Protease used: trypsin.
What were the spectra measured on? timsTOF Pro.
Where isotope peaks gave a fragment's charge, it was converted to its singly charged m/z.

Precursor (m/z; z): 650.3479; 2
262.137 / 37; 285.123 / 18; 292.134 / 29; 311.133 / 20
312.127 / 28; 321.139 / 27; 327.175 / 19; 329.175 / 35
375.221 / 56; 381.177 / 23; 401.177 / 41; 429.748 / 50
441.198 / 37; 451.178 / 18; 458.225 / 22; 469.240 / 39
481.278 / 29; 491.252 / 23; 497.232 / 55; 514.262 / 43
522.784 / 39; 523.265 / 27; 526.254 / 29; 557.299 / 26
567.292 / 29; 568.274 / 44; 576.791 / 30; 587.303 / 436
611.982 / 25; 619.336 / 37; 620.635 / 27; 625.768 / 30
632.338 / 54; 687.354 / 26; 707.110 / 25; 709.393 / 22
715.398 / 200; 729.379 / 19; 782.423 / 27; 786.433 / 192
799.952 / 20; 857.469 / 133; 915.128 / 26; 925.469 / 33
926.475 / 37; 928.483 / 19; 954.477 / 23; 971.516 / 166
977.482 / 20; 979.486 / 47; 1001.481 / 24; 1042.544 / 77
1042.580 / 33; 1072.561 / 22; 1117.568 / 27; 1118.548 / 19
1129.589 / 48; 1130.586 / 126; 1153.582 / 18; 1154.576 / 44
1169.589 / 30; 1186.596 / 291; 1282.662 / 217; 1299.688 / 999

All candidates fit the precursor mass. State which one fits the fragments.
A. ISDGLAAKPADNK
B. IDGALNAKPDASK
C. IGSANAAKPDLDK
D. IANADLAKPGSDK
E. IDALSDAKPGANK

Option C.

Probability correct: 0.99
Peak labels: 262.137 (y2), 375.221 (y3), 441.198 (int PDLD), 497.232 (b6-17), 514.262 (b6), 567.292 (b7-18), 568.274 (b7-17), 587.303 (y5), 715.398 (y6), 786.433 (y7), 857.469 (y8), 925.469 (b10), 926.475 (b10 isotope), 954.477 (y9-17), 971.516 (y9), 1042.544 (y10), 1129.589 (y11), 1153.582 (b12), 1169.589 (y12-17), 1186.596 (y12), 1299.688 (p)